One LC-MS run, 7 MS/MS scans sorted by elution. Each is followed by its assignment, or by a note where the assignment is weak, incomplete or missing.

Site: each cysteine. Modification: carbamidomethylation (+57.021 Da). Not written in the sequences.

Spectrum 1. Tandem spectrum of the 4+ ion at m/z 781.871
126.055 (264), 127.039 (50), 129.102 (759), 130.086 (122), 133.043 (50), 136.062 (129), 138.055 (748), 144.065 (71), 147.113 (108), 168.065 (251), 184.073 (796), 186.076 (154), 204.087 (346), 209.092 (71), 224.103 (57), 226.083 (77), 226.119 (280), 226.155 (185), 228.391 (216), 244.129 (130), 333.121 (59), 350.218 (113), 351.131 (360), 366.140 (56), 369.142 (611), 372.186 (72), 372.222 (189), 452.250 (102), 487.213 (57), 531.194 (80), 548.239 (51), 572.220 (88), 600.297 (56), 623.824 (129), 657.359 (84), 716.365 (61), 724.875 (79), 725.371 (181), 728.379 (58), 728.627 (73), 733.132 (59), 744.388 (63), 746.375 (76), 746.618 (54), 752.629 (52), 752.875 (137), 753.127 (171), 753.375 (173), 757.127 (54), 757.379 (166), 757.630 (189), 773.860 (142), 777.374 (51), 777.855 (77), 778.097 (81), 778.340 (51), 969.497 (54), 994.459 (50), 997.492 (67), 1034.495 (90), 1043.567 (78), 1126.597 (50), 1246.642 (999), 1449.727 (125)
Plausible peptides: {"DKQDIAKTS(ph)PSTPKPPEKPS(ph)SSPSTPQK at M+1": "very low, 30%", "DKQDIAKTS(ph)PSTPKPPEKPSS(ph)SPSTPQK at M+1": "very low, 20%", "DKQDIAKTSPST(ph)PKPPEKPS(ph)SSPSTPQK at M+1": "very low, 5%", "DKQDIAKTSPS(ph)TPKPPEKPS(ph)SSPSTPQK at M+1": "very low, 5%", "something unlisted": "low, 40%"}
Same sequence; the site is what is uncertain.
Neutral mass: 3123.455 Da (M+1 peak)
Fragment assignments, taking the likeliest candidate:
| m/z | ion |
|---|---|
| 129.102 | y1-H2O |
| 130.086 | y1-NH3 |
| 147.113 | y1 |
| 226.119 | b2-H2O |
| 244.129 | b2 |
| 372.186 | b3 |
| 372.222 | y3 |
| 487.213 | b4 |
| 548.239 | y10 2+ |
| 600.297 | b5 |
| 657.359 | y6 |
| 724.875 | y14-H3PO4 2+ |
| 725.371 | y14-H3PO4 2+ M+1 |
| 744.388 | y7 |
| 757.127 | precursor-H3PO4 4+ |
| 757.379 | precursor-H3PO4 4+ M+1 |
| 757.630 | precursor-H3PO4 4+ M+2 |
| 773.860 | y14 2+ |
| 969.497 | b9-H3PO4 |
| 997.492 | y10-H3PO4 |

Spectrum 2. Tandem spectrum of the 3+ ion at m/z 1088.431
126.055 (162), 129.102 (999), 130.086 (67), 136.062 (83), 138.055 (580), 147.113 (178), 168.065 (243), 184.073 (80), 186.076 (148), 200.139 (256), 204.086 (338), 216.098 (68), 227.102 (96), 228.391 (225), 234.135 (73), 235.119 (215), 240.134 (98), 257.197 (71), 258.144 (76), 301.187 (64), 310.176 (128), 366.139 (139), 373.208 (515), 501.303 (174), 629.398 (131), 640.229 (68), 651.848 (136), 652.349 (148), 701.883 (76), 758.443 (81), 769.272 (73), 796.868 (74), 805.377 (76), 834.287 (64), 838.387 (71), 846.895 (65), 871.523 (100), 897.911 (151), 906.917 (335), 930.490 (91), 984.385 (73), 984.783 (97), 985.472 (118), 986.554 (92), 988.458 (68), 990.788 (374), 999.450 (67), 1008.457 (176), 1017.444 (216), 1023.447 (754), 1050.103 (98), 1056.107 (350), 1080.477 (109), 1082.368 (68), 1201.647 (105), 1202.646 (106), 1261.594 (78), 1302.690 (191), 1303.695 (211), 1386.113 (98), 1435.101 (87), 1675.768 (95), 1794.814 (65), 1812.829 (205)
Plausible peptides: {"AKTGS(ph)DEES(ph)DQS(ph)EEEVTNTDLEKKPEK": "high, 90%"}
Molecular formula: C122H202N33O65P3
Source protein: ATP-dependent RNA helicase (LOC118276441, A0A9R0DEZ9)
Neutral mass: 3262.271 Da
Fragment assignments:
| m/z | ion |
|---|---|
| 129.102 | y1-H2O |
| 130.086 | y1-NH3 |
| 147.113 | y1 |
| 200.139 | b2 |
| 258.144 | y2-H2O |
| 301.187 | b3 |
| 373.208 | y3 |
| 501.303 | y4 |
| 629.398 | y5 |
| 640.229 | b6 |
| 651.848 | y11 2+ |
| 652.349 | y11 2+ M+1 |
| 758.443 | y6 |
| 769.272 | b7 |
| 871.523 | y7 |
| 986.554 | y8 |
| 1082.368 | b10-H3PO4 |
| 1201.647 | y10 |
| 1202.646 | y10 M+1 |
| 1302.690 | y11 |
| 1303.695 | y11 M+1 |

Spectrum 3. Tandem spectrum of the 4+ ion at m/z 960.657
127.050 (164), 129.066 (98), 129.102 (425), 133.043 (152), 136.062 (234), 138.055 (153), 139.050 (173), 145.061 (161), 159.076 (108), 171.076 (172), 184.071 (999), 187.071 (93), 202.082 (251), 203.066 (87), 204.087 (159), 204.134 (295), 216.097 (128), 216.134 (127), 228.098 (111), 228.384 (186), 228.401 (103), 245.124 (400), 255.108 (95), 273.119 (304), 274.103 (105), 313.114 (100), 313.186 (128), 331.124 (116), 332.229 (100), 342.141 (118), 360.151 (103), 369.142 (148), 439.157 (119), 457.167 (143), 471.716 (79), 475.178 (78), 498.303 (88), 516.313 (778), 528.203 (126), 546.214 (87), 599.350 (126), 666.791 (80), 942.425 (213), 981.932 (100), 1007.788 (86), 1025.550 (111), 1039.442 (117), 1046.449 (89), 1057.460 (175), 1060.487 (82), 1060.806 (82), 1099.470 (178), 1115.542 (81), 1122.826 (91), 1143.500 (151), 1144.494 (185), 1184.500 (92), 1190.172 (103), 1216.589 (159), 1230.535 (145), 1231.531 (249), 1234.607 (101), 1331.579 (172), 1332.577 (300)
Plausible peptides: {"GSGASDACNGEVTDSKQVDGEESNITSSN(deam)GS(ph)TTPSKGK": "moderate, 65%", "GSGASDACNGEVTDSKQVDGEESNITSSNGSTT(ph)PSKGK at M+1": "very low, 15%", "something unlisted": "very low, 20%"}
Neutral mass: 3838.599 Da
Fragment assignments, taking the likeliest candidate:
| m/z | ion |
|---|---|
| 127.050 | b2-H2O |
| 129.066 | int. GA |
| 129.102 | y1-H2O |
| 133.043 | Imm-C(cam) |
| 145.061 | b2 |
| 159.076 | int. AS |
| 184.071 | b3-H2O |
| 187.071 | int. DA |
| 202.082 | b3 |
| 203.066 | int. SD |
| 204.134 | y2 |
| 216.097 | int. SGA |
| 216.134 | int. SK |
| 245.124 | a4 |
| 255.108 | b4-H2O |
| 273.119 | b4 |
| 274.103 | int. ASD |
| 313.114 | int. ESN-H2O |
| 313.186 | int. PSK |
| 331.124 | int. ESN |
| 332.229 | y3 |
| 342.141 | b5-H2O |
| 360.151 | b5 |
| 457.167 | b6-H2O |
| 471.716 | y9 2+ |
| 475.178 | b6 |
| 498.303 | y5-H2O |
| 516.313 | y5 |
| 528.203 | b7-H2O |
| 546.214 | b7 |
| 599.350 | y6-H2O |
| 666.791 | y13 2+ |
| 942.425 | y9 |
| 1039.442 | y10-H2O |
| 1057.460 | y10 |
| 1143.500 | y22-H2O 2+ |
| 1144.494 | y11 |
| 1332.577 | y13 |

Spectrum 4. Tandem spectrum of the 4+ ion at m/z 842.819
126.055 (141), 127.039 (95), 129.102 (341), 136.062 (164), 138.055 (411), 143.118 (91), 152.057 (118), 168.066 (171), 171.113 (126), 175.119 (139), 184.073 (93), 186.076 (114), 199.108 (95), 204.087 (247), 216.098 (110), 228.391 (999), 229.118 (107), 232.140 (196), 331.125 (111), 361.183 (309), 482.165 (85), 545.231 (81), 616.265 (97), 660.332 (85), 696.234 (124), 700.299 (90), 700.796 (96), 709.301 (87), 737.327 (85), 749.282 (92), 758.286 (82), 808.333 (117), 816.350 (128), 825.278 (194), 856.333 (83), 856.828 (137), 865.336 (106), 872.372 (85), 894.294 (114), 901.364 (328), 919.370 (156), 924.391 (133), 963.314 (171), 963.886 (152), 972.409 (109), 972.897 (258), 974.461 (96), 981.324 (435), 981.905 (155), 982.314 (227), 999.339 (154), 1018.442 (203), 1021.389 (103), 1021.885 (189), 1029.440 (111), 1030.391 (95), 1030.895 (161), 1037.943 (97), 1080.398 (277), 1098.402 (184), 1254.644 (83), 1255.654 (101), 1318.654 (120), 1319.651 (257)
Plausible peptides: {"RQT(ph)DDESSVLDSQDVSS(ph)ADRDSATS(ph)DEGR": "very low, 35%", "RQT(ph)DDESSVLDSQDVS(ph)SADRDSATS(ph)DEGR": "very low, 30%", "RQT(ph)DDESSVLDSQDVSSADRDS(ph)ATS(ph)DEGR": "very low, 10%", "RQT(ph)DDESSVLDSQDVSS(ph)ADRDS(ph)ATSDEGR": "very low, 5%", "something unlisted": "very low, 20%"}
Same sequence; the site is what is uncertain.
Neutral mass: 3367.247 Da
Fragment assignments, taking the likeliest candidate:
| m/z | ion |
|---|---|
| 175.119 | y1 |
| 232.140 | y2 |
| 331.125 | int. DSQ |
| 361.183 | y3 |
| 545.231 | y5-H3PO4 |
| 696.234 | b5 |
| 758.286 | y14-H3PO4 2+ |
| 825.278 | b6 |
| 865.336 | y16-H3PO4 2+ |
| 894.294 | b7-H2O |
| 901.364 | b8-H3PO4 |
| 919.370 | y9-H3PO4 |
| 981.324 | b8-H2O |
| 982.314 | b8-NH3 |
| 999.339 | b8 |
| 1030.391 | y19-H3PO4 2+ |
| 1030.895 | y19-H3PO4 2+ M+1 |
| 1080.398 | b9-H2O |
| 1098.402 | b9 |

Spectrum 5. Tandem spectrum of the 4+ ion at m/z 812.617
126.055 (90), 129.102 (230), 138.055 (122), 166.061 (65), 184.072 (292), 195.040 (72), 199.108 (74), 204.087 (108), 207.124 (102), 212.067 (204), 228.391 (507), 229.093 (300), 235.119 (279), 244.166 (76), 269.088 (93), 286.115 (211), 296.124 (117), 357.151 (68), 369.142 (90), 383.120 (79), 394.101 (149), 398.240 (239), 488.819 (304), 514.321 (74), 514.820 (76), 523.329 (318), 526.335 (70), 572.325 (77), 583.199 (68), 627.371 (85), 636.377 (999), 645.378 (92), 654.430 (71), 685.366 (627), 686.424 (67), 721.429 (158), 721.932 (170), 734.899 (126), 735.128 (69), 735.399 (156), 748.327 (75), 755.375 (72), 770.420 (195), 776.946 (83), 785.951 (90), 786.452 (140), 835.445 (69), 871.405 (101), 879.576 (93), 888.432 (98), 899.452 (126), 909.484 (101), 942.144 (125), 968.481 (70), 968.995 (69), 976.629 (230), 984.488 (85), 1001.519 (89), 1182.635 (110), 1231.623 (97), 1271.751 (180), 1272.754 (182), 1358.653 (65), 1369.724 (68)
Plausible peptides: {"NNGAPHPTVLS(ph)S(ph)DEEAVPES(ph)PPKKKPGPK": "high, 95%"}
Molecular formula: C131H214N37O53P3
Source protein: DNA topoisomerase 2 (LOC118272495, A0A2H1VFE3)
Neutral mass: 3246.439 Da
Fragment assignments:
| m/z | ion |
|---|---|
| 129.102 | y1-H2O |
| 199.108 | int. PT |
| 207.124 | int. PH-CO |
| 212.067 | b2-NH3 |
| 229.093 | b2 |
| 235.119 | int. PH |
| 244.166 | y2 |
| 269.088 | b3-NH3 |
| 286.115 | b3 |
| 357.151 | b4 |
| 394.101 | int. PES(ph) |
| 398.240 | y4 |
| 488.819 | y9 2+ |
| 523.329 | y10-H3PO4 2+ |
| 526.335 | y5 |
| 636.377 | y12-H3PO4 2+ |
| 654.430 | y6 |
| 685.366 | y12 2+ |
| 721.429 | y14-H3PO4 2+ |
| 721.932 | y14-H3PO4 2+ M+1 |
| 734.899 | y13 2+ |
| 735.399 | y13 2+ M+1 |
| 770.420 | y14 2+ |
| 785.951 | y15-H3PO4 2+ |
| 786.452 | y15-H3PO4 2+ M+1 |
| 871.405 | b9-NH3 |
| 879.576 | y8 |
| 888.432 | b9 |
| 976.629 | y9 |
| 984.488 | b10-NH3 |
| 1001.519 | b10 |
| 1271.751 | y12-H3PO4 |
| 1272.754 | y12-H3PO4 M+1 |
| 1369.724 | y12 |

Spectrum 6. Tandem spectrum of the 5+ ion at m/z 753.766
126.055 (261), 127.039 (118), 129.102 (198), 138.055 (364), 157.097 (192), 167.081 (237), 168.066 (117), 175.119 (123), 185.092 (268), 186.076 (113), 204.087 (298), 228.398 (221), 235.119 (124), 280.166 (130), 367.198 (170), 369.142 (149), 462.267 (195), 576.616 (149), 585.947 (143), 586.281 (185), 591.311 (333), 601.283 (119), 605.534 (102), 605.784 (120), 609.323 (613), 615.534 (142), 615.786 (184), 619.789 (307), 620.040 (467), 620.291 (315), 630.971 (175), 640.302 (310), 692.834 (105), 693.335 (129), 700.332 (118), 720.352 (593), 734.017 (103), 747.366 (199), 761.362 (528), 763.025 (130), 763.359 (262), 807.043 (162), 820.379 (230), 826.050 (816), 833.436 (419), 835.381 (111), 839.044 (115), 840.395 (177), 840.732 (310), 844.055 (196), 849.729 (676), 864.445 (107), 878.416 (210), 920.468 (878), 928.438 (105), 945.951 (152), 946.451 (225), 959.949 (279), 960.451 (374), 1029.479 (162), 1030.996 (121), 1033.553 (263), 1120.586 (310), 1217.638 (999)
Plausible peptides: {"ERHNRPTANGHNHPHYPTTSNGAPSLSLEETVSR at M+1": "moderate, 70%", "ERHNRPTANGHNHPHYPTTSN(deam)GAPSLSLEETVSR": "very low, 20%"}
Either deamidation, or the instrument picked a heavier isotope.
Neutral mass: 3763.794 Da (M+1 peak)
Fragment assignments, taking the likeliest candidate:
| m/z | ion |
|---|---|
| 157.097 | int. PS-CO |
| 167.081 | int. PS-H2O |
| 175.119 | y1 |
| 185.092 | int. PS |
| 235.119 | int. HP |
| 462.267 | y4 |
| 585.947 | b15 3+ |
| 586.281 | b15 3+ M+1 |
| 591.311 | y5 |
| 609.323 | y11 2+ |
| 640.302 | b16 3+ |
| 692.834 | b12 2+ |
| 693.335 | b12 2+ M+1 |
| 720.352 | y6 |
| 761.362 | b13 2+ |
| 807.043 | b21 3+ |
| 826.050 | b22 3+ |
| 833.436 | y7 |
| 849.729 | b23 3+ |
| 878.416 | b15 2+ |
| 920.468 | y8 |
| 959.949 | b16 2+ |
| 960.451 | b16 2+ M+1 |
| 1033.553 | y9 |
| 1120.586 | y10 |
| 1217.638 | y11 |

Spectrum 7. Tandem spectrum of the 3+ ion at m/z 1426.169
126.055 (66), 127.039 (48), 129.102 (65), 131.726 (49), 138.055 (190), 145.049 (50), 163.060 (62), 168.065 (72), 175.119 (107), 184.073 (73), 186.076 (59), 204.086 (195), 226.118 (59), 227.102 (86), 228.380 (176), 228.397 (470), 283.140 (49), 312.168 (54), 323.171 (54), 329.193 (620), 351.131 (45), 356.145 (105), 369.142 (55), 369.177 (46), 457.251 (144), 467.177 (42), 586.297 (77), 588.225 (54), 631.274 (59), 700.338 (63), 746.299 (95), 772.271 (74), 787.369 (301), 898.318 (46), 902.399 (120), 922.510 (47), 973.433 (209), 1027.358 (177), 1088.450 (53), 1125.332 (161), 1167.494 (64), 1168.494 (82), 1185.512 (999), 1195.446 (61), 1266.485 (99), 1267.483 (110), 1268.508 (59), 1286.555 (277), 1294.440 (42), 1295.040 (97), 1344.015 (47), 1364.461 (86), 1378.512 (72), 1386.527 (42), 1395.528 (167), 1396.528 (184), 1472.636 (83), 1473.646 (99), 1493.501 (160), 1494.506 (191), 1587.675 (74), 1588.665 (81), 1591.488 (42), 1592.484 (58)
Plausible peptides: {"KNDDDS(ph)DGS(ph)EPAAEPEEFQDS(ph)GEDWTPDADSNEQPGR": "high, 95%"}
Molecular formula: C163H237N46O84P3
Neutral mass: 4275.485 Da
Fragment assignments:
| m/z | ion |
|---|---|
| 175.119 | y1 |
| 226.118 | b2-NH3 |
| 227.102 | int. EP |
| 283.140 | int. QPG |
| 312.168 | y3-NH3 |
| 329.193 | y3 |
| 356.145 | int. EPE |
| 369.177 | int. EPAA |
| 457.251 | y4 |
| 586.297 | y5 |
| 588.225 | b5 |
| 631.274 | int. PEEFQ |
| 700.338 | y6 |
| 746.299 | int. PEEFQD |
| 772.271 | b7-H3PO4 |
| 787.369 | y7 |
| 902.399 | y8 |
| 973.433 | y9 |
| 1088.450 | y10 |
| 1125.332 | b10-H3PO4 |
| 1167.494 | y11-H2O |
| 1168.494 | y11-NH3 |
| 1185.512 | y11 |
| 1286.555 | y12 |
| 1364.461 | b13-H3PO4 |
| 1472.636 | y13 |
| 1473.646 | y13 M+1 |
| 1493.501 | b14-H3PO4 |
| 1494.506 | b14-H3PO4 M+1 |
| 1587.675 | y14 |
| 1588.665 | y14 M+1 |
| 1591.488 | b14 |
| 1592.484 | b14 M+1 |

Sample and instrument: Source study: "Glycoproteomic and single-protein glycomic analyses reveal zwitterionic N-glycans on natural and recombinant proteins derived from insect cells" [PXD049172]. Species in the dataset: Spodoptera frugiperda and Trichoplusia ni. The sample: strain: Sf9; material: whole cell lysate; medium: IPL-41 medium without additives; time: 4 days; extract: tryptic glycopeptides, IP-HILIC enriched; fraction: IP-HILIC fraction 35. Proteins were proteolysed with trypsin. The spectra were recorded on Orbitrap Exploris 480.